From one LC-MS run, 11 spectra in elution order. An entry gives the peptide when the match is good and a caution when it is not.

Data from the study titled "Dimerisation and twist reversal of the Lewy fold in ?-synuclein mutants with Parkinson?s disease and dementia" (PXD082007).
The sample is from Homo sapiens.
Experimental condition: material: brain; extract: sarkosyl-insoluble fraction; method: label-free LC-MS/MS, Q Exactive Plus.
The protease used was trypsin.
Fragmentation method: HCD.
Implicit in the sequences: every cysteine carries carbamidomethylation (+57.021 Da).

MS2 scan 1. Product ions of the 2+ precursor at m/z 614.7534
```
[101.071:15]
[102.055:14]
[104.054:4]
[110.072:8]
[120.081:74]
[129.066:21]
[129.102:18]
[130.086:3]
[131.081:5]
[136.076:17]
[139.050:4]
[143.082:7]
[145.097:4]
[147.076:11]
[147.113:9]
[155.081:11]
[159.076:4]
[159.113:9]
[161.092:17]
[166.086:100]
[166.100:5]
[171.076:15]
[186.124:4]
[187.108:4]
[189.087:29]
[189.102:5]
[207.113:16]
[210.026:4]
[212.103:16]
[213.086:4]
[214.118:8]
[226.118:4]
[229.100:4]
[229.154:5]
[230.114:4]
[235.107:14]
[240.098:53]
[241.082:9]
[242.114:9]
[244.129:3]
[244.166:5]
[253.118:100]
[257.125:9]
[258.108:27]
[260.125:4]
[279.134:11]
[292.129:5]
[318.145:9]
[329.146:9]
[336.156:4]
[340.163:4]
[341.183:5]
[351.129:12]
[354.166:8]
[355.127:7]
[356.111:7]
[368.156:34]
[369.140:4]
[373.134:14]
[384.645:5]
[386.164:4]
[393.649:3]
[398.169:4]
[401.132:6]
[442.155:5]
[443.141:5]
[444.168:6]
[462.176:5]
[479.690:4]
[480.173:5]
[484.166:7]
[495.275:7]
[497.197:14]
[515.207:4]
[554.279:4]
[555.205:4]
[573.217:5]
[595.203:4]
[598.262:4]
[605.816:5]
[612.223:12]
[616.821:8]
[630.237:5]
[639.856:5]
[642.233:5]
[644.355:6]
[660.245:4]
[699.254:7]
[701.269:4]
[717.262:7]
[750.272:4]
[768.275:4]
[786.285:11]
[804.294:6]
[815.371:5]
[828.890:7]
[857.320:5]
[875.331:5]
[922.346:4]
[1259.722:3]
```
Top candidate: EQQEDSSATSF, secure
Modified residues: none | Theoretical neutral mass: 1227.4891 Da | Mass error: +2.5 ppm | Cleavages seen: 9 of 10 | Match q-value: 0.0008 | Precursor neutral mass: 1227.492 Da | Specificity: one end was not made by the enzyme
Peak labels:
101.07	immonium Q
102.06	a1
120.08	immonium F
131.08	SA-CO internal
159.08	SA internal
161.09	TS-CO internal
166.09	y1
171.08	TS-H2O internal
189.09	TS internal
230.11	a2
235.11	y2-H2O
240.10	b2-H2O
241.08	b2-NH3
242.11	SAT-H2O internal
253.12	y2
257.13	QQ internal
258.11	b2
260.13	SAT internal
336.16	y3-H2O
354.17	y3
355.13	QED-H2O internal
368.16	b3-H2O
369.14	b3-NH3
373.13	QED internal
386.16	b3
497.20	b4-H2O
515.21	b4
612.22	b5-H2O
630.24	b5
699.25	b6-H2O
717.26	b6
786.29	b7-H2O
804.29	b7
857.32	b8-H2O
875.33	b8

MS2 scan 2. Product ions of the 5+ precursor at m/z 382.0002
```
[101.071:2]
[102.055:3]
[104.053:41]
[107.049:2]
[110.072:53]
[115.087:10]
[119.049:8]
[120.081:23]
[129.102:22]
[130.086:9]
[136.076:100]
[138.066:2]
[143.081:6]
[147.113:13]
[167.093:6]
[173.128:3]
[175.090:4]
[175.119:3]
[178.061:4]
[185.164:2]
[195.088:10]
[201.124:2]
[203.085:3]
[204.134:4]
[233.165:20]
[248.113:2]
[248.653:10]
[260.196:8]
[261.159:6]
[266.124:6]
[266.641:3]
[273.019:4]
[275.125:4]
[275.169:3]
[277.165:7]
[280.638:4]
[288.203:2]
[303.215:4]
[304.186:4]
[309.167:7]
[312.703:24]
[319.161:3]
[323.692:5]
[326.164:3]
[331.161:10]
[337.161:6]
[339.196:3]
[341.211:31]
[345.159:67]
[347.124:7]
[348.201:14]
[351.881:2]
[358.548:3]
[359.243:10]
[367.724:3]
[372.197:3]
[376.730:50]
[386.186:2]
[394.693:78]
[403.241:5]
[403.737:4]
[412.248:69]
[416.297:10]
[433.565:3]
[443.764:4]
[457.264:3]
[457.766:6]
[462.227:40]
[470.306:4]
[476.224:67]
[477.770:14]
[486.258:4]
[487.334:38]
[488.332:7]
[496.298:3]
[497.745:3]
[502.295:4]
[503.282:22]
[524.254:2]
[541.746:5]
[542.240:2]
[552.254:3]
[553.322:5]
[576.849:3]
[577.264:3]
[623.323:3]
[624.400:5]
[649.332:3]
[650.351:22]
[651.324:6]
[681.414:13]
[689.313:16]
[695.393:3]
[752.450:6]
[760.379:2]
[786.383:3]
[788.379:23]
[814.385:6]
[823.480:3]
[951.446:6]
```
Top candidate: HHREEVYMAAGHALRK as its M+1 isotope, secure
Modified residues: none | Theoretical neutral mass: 1903.9588 Da | Cleavages seen: 13 of 15 | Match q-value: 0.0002 | Precursor neutral mass: 1904.965 Da (M+1 peak)
Peak labels:
102.06	immonium E
104.05	immonium M
110.07	immonium H
115.09	AA-CO internal
129.10	y1-H2O
130.09	y1-NH3
136.08	immonium Y
138.07	b2++
143.08	AA internal
147.11	y1
167.09	GH-CO internal
175.09	MA-CO internal
195.09	GH internal
203.09	MA internal
266.12	AGH internal
275.13	b2
275.17	y8+++
280.64	b4++
303.22	y2
304.19	y5-NH3++
312.70	y5++
337.16	AAGH internal
341.21	y6++
345.16	b5++
376.73	y7++
394.69	b6++
403.74	y8-NH3++
412.25	y8++
416.30	y3
470.31	y4-NH3
476.22	b7++
477.77	y9++
487.33	y4
541.75	b8++
552.25	HREE internal
577.26	b9++
624.40	y5
681.41	y6
689.31	b5
752.45	y7
788.38	b6
951.45	b7

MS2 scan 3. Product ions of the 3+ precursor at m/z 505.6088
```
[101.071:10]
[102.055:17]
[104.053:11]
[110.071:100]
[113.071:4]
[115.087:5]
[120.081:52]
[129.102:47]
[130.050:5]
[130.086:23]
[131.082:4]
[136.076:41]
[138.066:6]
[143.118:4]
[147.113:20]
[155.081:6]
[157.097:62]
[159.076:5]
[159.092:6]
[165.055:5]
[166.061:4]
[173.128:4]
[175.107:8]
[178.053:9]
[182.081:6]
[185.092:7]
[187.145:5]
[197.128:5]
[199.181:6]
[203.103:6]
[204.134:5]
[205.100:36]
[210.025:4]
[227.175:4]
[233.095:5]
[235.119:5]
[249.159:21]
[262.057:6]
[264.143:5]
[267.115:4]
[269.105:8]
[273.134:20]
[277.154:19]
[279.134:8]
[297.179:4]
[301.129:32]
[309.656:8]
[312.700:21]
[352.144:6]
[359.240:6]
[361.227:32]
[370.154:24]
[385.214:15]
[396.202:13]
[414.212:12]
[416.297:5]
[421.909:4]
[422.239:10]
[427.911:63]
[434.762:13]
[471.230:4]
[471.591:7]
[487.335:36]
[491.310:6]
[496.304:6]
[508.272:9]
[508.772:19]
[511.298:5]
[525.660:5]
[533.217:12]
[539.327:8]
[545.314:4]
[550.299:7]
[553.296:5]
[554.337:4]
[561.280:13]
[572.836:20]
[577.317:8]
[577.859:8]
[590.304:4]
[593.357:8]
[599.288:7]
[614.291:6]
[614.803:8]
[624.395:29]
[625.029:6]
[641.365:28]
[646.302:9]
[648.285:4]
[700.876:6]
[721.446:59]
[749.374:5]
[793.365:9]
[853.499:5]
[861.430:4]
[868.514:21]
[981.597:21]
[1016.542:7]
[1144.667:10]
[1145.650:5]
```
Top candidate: TMHYIFPHARIK as its M+1 isotope, secure
Modified residues: none | Theoretical neutral mass: 1512.8024 Da | Cleavages seen: 10 of 11 | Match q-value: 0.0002 | Precursor neutral mass: 1513.805 Da (M+1 peak)
Peak labels:
104.05	immonium M
110.07	immonium H
120.08	immonium F
129.10	y1-H2O
130.09	y1-NH3
136.08	immonium Y
147.11	y1
205.10	a2
233.10	b2
235.12	PH internal
249.16	YI-CO internal
267.12	b4++
269.11	MH internal
273.13	HY-CO internal
277.15	YI internal
301.13	HY internal
312.70	y5++
352.14	b3-H2O
361.23	y6++
370.15	b3
414.21	HYI internal
416.30	y3
427.91	y10+++
434.76	y7++
471.59	y11+++
487.34	y4
533.22	b4
561.28	HYIF internal
572.84	y9++
624.40	y5
641.37	y10++
646.30	b5
721.45	y6
793.37	b6
868.51	y7
981.60	y8
1144.67	y9

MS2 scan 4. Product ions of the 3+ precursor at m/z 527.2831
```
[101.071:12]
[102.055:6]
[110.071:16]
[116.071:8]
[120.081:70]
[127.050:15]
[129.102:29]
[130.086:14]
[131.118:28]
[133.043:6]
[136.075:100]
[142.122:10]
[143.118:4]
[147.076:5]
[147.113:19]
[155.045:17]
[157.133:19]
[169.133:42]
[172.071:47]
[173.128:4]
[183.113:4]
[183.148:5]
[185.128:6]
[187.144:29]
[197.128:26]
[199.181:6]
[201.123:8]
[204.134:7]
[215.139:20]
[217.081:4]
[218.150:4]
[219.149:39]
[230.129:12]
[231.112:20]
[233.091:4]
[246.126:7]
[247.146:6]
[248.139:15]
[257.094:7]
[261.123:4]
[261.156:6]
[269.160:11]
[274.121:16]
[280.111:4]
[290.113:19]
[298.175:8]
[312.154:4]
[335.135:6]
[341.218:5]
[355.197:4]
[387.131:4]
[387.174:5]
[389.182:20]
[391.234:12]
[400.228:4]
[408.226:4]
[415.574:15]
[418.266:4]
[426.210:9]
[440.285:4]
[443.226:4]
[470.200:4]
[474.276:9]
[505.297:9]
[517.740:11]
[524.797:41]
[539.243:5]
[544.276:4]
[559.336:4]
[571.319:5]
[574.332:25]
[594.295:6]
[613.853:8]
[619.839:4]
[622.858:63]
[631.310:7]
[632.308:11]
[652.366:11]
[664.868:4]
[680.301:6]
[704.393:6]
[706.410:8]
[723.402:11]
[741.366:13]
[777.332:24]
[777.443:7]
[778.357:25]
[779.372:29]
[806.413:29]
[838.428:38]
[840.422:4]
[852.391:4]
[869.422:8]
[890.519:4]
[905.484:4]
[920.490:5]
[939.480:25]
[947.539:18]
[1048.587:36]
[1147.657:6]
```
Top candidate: GNYPVTGLAFRQAGK as its M+1 isotope, secure
Modified residues: none | Theoretical neutral mass: 1577.8314 Da | Cleavages seen: 10 of 14 | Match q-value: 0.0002 | Precursor neutral mass: 1578.827 Da (M+1 peak)
Peak labels:
101.07	immonium Q
120.08	immonium F
129.10	y1-H2O
130.09	y1-NH3
136.08	immonium Y
147.11	y1
155.05	b2-NH3
172.07	b2
204.13	y2
298.18	PVT internal
335.14	b3
355.20	PVTG internal
415.57	y12+++
474.28	y9++
524.80	y10++
559.34	y5
574.33	y11++
613.85	y12-H2O++
622.86	y12++
632.31	b6
704.39	y13++
777.44	y7
890.52	y8
947.54	y9
1048.59	y10
1147.66	y11

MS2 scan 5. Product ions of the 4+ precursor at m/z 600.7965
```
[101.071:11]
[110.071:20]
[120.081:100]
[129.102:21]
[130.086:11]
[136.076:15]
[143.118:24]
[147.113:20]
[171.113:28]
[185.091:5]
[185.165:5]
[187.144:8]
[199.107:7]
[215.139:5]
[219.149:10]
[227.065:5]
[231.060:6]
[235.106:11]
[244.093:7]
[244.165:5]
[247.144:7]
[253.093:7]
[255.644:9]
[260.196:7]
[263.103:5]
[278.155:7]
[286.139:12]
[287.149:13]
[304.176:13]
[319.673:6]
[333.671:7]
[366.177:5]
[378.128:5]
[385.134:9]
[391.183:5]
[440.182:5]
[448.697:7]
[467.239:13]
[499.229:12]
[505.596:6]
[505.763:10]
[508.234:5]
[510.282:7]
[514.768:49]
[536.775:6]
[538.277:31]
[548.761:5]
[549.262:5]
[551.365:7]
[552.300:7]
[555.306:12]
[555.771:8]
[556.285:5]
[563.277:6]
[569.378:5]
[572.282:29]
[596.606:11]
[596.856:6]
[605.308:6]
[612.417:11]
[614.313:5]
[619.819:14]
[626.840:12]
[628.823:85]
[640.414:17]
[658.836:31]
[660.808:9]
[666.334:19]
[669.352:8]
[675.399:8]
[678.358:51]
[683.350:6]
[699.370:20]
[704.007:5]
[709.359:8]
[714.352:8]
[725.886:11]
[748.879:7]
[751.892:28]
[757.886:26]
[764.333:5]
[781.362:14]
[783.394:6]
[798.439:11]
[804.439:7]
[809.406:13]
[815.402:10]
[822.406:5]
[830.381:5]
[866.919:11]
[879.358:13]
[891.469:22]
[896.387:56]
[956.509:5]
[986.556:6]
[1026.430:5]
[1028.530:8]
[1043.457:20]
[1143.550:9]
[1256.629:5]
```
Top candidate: FRYAQDDFVLDHSECRVLK as its M+2 isotope, secure
Modified residues: only the fixed ones | Theoretical neutral mass: 2397.1536 Da | Cleavages seen: 15 of 18 | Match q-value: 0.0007 | Precursor neutral mass: 2399.157 Da (M+2 peak)
Peak labels:
101.07	immonium Q
110.07	immonium H
120.08	immonium F
129.10	y1-H2O
130.09	y1-NH3
136.08	immonium Y
147.11	y1
219.15	FV-CO internal
231.06	DD internal
235.11	YA internal
244.09	QD internal
247.14	FV internal
253.09	DH internal
260.20	y2
263.10	DF internal
287.15	b2-NH3
304.18	b2
333.67	b5++
366.18	LDH internal
378.13	DDF internal
391.18	b6++
440.18	b7-NH3++
448.70	b7++
467.24	b3
505.76	y8-H2O++
510.28	a4
514.77	y8++
538.28	b4
563.28	y9-H2O++
572.28	y9++
619.82	y10-H2O++
628.82	y10++
666.33	b5
669.35	y11-H2O++
675.40	y5
678.36	y11++
751.89	y12++
764.33	b6-NH3
781.36	b6
804.44	y6
809.41	y13++
866.92	y14++
879.36	b7-NH3
891.47	y7
896.39	b7
1026.43	b8-NH3
1028.53	y8
1043.46	b8
1143.55	y9
1256.63	y10

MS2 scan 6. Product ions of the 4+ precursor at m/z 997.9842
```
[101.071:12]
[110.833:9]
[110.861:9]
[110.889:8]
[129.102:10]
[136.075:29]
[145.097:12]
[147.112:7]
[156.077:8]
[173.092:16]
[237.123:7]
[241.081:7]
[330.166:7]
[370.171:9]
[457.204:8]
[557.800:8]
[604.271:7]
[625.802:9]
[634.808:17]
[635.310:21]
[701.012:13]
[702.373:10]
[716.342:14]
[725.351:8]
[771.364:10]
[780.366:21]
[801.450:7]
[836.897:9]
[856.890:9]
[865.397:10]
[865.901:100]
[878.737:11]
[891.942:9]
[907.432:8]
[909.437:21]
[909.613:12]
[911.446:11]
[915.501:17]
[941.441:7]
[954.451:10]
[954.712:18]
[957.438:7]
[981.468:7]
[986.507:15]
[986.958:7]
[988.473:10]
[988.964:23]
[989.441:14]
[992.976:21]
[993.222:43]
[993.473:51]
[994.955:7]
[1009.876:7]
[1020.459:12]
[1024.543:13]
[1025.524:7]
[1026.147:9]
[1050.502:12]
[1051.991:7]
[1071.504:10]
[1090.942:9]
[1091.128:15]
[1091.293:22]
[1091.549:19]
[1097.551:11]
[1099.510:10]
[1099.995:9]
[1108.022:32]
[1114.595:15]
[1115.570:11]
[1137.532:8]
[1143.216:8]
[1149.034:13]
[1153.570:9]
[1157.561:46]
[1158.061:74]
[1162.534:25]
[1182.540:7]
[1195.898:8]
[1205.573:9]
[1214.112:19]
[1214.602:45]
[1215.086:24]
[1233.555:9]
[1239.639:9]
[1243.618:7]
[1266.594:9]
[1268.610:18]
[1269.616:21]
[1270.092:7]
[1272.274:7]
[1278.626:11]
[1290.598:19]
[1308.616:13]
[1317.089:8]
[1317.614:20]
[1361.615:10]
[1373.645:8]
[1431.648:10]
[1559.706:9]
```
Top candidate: TATQTGHTLLEDYQIVDNSQRENQEGAANVNVRGEK as its M+3 isotope, uncertain; else TATQTGHTLLEDYQ(deam)IVDNSQRENQEGAANVNVRGEK as its M+2 isotope, outside chance; else TATQTGHTLLEDYQIVDN(deam)SQRENQEGAANVNVRGEK as its M+2 isotope, outside chance
A deamidated peptide is hard to tell from a heavier isotope of the unmodified one.
Precursor neutral mass: 3987.908 Da (M+3 peak)
Peak labels (best match):
101.07	immonium Q
129.10	y1-H2O
136.08	immonium Y
145.10	a2
147.11	y1
173.09	b2
557.80	y11++
625.80	b12-H2O++
634.81	b12++
635.31	b12++ isotope
716.34	b13++
771.36	b14-H2O++
780.37	b14++
801.45	y7
836.90	b15++
911.45	b9
915.50	y8
992.98	parent-NH3++++
993.22	parent-NH3++++ isotope
993.47	y18++
1024.54	b10
1050.50	y19++
1097.55	y11-NH3
1099.51	b20-H2O++
1100.00	b20-NH3++
1108.02	y20++
1114.60	y11
1149.03	y21-NH3++
1153.57	b11
1157.56	y21++
1158.06	y21++ isotope
1205.57	y22-NH3++
1214.11	y22++
1243.62	y12
1268.61	b12
1269.62	y23-NH3++
1431.65	b13
1559.71	b14

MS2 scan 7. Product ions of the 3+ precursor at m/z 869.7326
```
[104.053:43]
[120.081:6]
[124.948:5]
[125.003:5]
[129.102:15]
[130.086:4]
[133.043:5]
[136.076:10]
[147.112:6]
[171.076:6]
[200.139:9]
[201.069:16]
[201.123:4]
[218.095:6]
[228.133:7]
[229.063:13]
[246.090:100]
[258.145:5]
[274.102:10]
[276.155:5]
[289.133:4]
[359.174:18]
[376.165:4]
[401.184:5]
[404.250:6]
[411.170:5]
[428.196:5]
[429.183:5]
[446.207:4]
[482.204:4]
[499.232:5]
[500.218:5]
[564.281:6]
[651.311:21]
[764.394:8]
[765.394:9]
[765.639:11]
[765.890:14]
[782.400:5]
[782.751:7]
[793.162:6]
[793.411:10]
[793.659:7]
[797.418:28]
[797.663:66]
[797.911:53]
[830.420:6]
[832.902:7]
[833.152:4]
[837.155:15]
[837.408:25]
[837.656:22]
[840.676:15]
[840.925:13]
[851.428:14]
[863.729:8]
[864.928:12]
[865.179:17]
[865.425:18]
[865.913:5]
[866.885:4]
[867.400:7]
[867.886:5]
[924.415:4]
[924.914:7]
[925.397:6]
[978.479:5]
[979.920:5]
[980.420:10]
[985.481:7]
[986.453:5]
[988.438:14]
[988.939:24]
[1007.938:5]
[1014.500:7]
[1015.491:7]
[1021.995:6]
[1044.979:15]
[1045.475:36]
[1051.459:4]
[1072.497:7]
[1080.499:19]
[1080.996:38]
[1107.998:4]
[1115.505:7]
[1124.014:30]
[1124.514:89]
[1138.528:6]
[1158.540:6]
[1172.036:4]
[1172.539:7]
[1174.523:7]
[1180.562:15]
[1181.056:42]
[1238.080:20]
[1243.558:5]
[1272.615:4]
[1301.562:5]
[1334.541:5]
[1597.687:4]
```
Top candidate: MNLSAIQDREICCYSISCKEK as its M+2 isotope, secure
Modified residues: only the fixed ones | Theoretical neutral mass: 2604.1805 Da | Cleavages seen: 17 of 20 | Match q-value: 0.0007 | Precursor neutral mass: 2606.176 Da (M+2 peak)
Peak labels:
104.05	immonium M
129.10	y1-H2O
130.09	y1-NH3
133.04	immonium C(cam)
136.08	immonium Y
147.11	y1
218.10	a2
229.06	b2-NH3
246.09	b2
258.15	y2-H2O
276.16	y2
359.17	b3
376.17	SCK internal
404.25	y3
428.20	b4-H2O
429.18	b4-NH3
446.21	b4
499.23	b5-H2O
500.22	b5-NH3
564.28	y4
651.31	y5
764.39	y6
765.39	y6 isotope
851.43	y7
866.89	y13++
924.42	y14++
924.91	y14++ isotope
979.92	y15-NH3++
980.42	y15-NH3++ isotope
988.44	y15++
988.94	y15++ isotope
1014.50	y8
1044.98	y16++
1045.48	y16++ isotope
1080.50	y17++
1081.00	y17++ isotope
1115.51	y18-NH3++
1124.01	y18++
1124.51	y18++ isotope
1172.04	y19-NH3++
1172.54	y19-NH3++ isotope
1174.52	y9
1180.56	y19++
1181.06	y19++ isotope
1334.54	y10

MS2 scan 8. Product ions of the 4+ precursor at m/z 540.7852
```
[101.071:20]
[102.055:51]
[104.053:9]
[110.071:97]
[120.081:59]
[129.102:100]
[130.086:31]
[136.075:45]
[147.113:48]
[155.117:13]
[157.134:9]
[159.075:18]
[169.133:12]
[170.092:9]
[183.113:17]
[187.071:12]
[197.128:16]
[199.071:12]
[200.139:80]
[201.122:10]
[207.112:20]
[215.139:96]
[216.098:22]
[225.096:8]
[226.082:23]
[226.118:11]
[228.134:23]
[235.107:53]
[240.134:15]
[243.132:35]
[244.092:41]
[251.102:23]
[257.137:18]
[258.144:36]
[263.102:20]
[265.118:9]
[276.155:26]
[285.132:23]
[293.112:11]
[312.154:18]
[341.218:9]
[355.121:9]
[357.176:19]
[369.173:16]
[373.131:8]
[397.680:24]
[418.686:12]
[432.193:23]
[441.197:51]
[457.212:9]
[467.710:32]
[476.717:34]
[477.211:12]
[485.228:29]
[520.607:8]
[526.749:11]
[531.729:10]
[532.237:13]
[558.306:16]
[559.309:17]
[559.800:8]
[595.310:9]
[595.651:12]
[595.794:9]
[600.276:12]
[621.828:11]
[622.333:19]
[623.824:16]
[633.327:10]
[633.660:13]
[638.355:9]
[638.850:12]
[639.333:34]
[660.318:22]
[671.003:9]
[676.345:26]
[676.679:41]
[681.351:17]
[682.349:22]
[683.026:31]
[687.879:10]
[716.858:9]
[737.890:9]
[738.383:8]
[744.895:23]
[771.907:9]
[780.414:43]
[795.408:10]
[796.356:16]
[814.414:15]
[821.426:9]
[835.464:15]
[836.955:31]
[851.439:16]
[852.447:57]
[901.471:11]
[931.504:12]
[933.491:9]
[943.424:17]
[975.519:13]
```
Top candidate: LENELANKEAILRQMEEK as its M+2 isotope, secure
Modified residues: none | Theoretical neutral mass: 2157.1100 Da | Cleavages seen: 11 of 17 | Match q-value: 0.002 | Precursor neutral mass: 2159.112 Da (M+2 peak)
Peak labels:
101.07	immonium Q
102.06	immonium E
104.05	immonium M
129.10	y1-H2O
130.09	y1-NH3
147.11	y1
215.14	a2
243.13	b2
258.14	y2-H2O
276.16	y2
357.18	b3
520.61	y13+++
558.31	y14+++
559.31	y9++
623.82	y10++
639.33	y16+++
682.35	y17+++
687.88	y11++
744.90	y12++
771.91	y13-NH3++
780.41	y13++
836.96	y14++
901.47	y15++

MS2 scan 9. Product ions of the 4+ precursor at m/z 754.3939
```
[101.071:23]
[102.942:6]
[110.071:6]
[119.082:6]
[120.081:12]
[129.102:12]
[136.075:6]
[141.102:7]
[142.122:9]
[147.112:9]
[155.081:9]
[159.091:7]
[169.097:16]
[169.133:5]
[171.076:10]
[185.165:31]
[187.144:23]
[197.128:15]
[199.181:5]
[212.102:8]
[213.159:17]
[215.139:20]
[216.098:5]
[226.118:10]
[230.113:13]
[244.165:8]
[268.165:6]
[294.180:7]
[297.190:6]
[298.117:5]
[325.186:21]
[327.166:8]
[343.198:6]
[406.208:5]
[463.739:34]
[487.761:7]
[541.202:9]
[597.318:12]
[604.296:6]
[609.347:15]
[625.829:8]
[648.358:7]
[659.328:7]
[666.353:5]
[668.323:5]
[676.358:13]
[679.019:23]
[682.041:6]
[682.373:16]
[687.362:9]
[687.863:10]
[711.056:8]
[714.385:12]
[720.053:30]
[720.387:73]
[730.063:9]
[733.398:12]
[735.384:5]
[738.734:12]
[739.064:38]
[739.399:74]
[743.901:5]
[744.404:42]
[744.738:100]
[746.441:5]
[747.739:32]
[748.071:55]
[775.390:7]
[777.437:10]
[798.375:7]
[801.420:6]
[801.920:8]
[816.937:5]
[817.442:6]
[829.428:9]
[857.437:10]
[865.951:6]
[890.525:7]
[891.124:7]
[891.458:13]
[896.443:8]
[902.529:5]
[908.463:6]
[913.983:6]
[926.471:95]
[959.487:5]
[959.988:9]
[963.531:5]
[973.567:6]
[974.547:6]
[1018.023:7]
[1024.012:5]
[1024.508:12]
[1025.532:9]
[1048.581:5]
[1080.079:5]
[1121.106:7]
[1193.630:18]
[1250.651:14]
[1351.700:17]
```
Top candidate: ITQWEDPRLQNPAITGPAVPYSREFK as its M+1 isotope, secure
Modified residues: none | Theoretical neutral mass: 3012.5458 Da | Cleavages seen: 14 of 25 | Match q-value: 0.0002 | Precursor neutral mass: 3013.546 Da (M+1 peak)
Peak labels:
101.07	immonium Q
120.08	immonium F
129.10	y1-H2O
136.08	immonium Y
147.11	y1
159.09	immonium W
187.14	a2
197.13	b2-H2O
215.14	b2
226.12	GPA internal
268.17	PAV internal
294.18	y2
325.19	b3-H2O
327.17	TGPA internal
343.20	b3
406.21	y6-H2O++
463.74	y7++
597.32	y10++
609.35	PRLQN internal
625.83	y11++
666.35	y5
676.36	y12++
747.74	y20+++
748.07	y20+++ isotope
775.39	b13++
816.94	y15++
817.44	y15++ isotope
891.12	y23+++
891.46	y23+++ isotope
908.46	y7-H2O
926.47	y7
959.49	b17++
959.99	b17++ isotope
1025.53	y8
1121.11	y20++
1193.63	y10
1250.65	y11
1351.70	y12

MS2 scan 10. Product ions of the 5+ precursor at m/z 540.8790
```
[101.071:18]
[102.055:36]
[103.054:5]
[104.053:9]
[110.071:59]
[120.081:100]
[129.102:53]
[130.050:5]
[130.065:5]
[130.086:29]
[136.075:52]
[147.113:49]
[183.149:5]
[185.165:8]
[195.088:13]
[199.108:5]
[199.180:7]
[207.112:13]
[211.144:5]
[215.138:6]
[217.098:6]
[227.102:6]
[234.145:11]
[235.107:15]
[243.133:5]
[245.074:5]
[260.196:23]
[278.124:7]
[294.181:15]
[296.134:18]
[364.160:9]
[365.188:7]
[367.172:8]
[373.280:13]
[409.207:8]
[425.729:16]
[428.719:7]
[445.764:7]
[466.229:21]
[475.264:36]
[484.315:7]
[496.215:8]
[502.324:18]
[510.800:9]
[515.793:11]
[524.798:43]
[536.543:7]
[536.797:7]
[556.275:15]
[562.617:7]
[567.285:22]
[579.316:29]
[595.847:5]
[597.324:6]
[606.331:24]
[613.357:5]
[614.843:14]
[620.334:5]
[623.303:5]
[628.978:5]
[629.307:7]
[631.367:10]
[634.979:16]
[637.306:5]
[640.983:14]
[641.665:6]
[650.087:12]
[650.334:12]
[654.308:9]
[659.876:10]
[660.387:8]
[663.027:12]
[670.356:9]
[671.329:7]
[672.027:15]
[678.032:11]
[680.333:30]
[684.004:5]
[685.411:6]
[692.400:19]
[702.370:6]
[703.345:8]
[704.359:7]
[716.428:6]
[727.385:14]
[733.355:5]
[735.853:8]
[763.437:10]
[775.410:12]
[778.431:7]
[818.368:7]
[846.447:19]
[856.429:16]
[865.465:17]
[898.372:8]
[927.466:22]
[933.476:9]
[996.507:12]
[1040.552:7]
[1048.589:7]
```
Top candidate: TGHAEVVRVVYQPEHMSFEELLK as its M+2 isotope, secure
Modified residues: none | Theoretical neutral mass: 2697.3585 Da | Cleavages seen: 17 of 22 | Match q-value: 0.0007 | Precursor neutral mass: 2699.359 Da (M+2 peak)
Peak labels:
101.07	immonium Q
102.06	immonium E
104.05	immonium M
110.07	immonium H
120.08	immonium F
129.10	y1-H2O
130.09	y1-NH3
136.08	immonium Y
147.11	y1
195.09	GH internal
199.11	PE-CO internal
207.11	SF-CO internal
215.14	EL-CO internal
217.10	SF-H2O internal
227.10	PE internal
235.11	SF internal
243.13	EL internal
260.20	y2
278.12	b3-H2O
296.13	b3
364.16	PEH internal
367.17	b4
373.28	y3
425.73	b8++
475.26	b9++
484.32	y4-H2O
496.22	b5
502.32	y4
515.79	b10-H2O++
524.80	b10++
567.29	y9++
597.32	b11-H2O++
606.33	b11++
613.36	y5-H2O
631.37	y5
640.98	b17+++
670.36	b12++
671.33	y11-H2O++
680.33	y11++
735.85	y12-NH3++
778.43	y6
865.47	y7
996.51	y8
1048.59	b10

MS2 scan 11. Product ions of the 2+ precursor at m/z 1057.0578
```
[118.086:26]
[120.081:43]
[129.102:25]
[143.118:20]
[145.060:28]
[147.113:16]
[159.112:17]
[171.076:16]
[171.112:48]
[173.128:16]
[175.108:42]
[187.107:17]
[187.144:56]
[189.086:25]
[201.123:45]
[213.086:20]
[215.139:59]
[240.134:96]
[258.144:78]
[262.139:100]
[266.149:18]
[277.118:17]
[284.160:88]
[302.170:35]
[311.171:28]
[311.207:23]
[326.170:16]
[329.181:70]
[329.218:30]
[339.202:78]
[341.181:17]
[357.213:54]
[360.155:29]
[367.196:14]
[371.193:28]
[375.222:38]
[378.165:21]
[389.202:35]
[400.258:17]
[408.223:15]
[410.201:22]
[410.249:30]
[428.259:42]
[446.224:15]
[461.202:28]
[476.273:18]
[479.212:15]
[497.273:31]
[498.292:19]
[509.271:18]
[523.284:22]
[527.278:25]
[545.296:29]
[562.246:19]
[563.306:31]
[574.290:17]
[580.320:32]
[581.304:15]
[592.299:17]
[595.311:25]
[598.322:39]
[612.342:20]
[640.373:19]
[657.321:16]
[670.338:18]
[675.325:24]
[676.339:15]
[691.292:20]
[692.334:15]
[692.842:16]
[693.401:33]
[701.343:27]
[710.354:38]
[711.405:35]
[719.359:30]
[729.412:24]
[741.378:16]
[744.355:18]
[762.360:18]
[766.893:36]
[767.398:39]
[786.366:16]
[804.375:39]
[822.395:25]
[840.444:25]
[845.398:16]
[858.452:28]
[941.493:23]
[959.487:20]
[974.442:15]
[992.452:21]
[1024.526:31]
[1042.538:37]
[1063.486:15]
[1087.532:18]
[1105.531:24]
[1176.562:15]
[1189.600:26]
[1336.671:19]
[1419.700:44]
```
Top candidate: VASVASTLETTFETISTLSGV, probable
Modified residues: none | Theoretical neutral mass: 2112.0838 Da | Mass error: +8.2 ppm | Cleavages seen: 12 of 20 | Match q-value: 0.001 | Precursor neutral mass: 2112.101 Da | Specificity: one end was not made by the enzyme
Peak labels:
118.09	y1
120.08	immonium F
143.12	a2
171.11	b2
175.11	y2
240.13	b3-H2O
258.14	b3
262.14	y3
284.16	STL-H2O internal
302.17	STL internal
329.18	ASVA internal
329.22	a4
339.20	b4-H2O
357.21	b4
360.16	TFE-H2O internal
375.22	y4
378.17	TFE internal
389.20	STLS internal
476.27	y5
479.21	ETTF internal
497.27	b6-H2O
545.30	y6-H2O
563.31	y6
598.32	b7-H2O
711.41	b8-H2O
729.41	b8
840.44	b9-H2O
858.45	b9
941.49	b10-H2O
1042.54	b11-H2O
1189.60	b12-H2O
1336.67	b13
1419.70	b14-H2O